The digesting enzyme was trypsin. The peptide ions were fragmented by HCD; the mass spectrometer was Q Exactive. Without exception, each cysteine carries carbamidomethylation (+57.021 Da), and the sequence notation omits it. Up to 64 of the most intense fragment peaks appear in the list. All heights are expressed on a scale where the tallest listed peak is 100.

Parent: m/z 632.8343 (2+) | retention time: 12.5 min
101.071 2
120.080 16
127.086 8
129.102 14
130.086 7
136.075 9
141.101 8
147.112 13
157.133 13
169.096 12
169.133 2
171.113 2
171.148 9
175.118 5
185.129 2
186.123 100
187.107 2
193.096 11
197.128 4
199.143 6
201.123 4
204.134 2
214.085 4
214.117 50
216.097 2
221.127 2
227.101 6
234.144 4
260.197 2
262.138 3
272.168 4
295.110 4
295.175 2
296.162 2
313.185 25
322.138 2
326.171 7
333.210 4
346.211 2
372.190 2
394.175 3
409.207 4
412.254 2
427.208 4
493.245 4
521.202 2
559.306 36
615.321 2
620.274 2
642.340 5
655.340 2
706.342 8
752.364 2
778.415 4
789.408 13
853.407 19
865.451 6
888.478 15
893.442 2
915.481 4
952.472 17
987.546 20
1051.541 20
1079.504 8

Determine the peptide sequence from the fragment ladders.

The precursor at m/z 632.8343, charge 2+, has a neutral mass of 1263.654 Da.

Take water plus a proton (19.018) as the start and read the y series from the C-terminus:
y1 147.112: +128.094 = K
y2 234.144: +87.032 = S
y3 333.210: +99.066 = V
y5 559.306: +226.096 = a mass that would fit E + P
y6 706.342: +147.036 = M(+15.99)
y7 853.407: +147.065 = F
y8 952.472: +99.065 = V
y9 1051.541: +99.069 = V
Beyond the last y ion, up to the whole peptide (MH+): 213.12 = a mass that would fit G + R, or N + V

b series from the N-terminal end, starting value H+ (1.007):
b2 214.117: +213.110 = a mass that would fit G + R, or N + V
b3 313.185: +99.068 = V
b4 412.254: +99.069 = V

Result: <gap 213.110>VVFM[Oxidation]<gap 226.096>VSK, incomplete where a mass is shown.

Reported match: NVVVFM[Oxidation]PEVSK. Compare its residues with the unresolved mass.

Gap 213.110 -> NV (213.111)
Gap 226.096 -> PE (226.095)
The peptide's calculated mass is 1263.653 Da.

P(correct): 0.99
Fragment annotation:
ion	m/z
y1	147.11
y2	234.14
y3	333.21
y5	559.31
y6	706.34
y7	853.41
y7++	427.21
y8	952.47
y9	1051.54
b2	214.12
b3	313.19
b4	412.25
y1-H2O	129.10
y1-NH3	130.09
y6-CH4SO	642.34
y7-CH4SO	789.41
y8-CH4SO	888.48
y9-CH4SO	987.55
b3-H2O	295.18
b3-NH3	296.16
a2	186.12
VS-H2O internal	169.10
VV-CO internal	171.15
VS internal	187.11
VV internal	199.14
PE internal	227.10
FM[Oxidation] internal	295.11
PEV internal	326.17
VVF internal	346.21
VFM[Oxidation] internal	394.18
VVFM[Oxidation] internal	493.25
FM[Oxidation]PE internal	521.20
Imm-F	120.08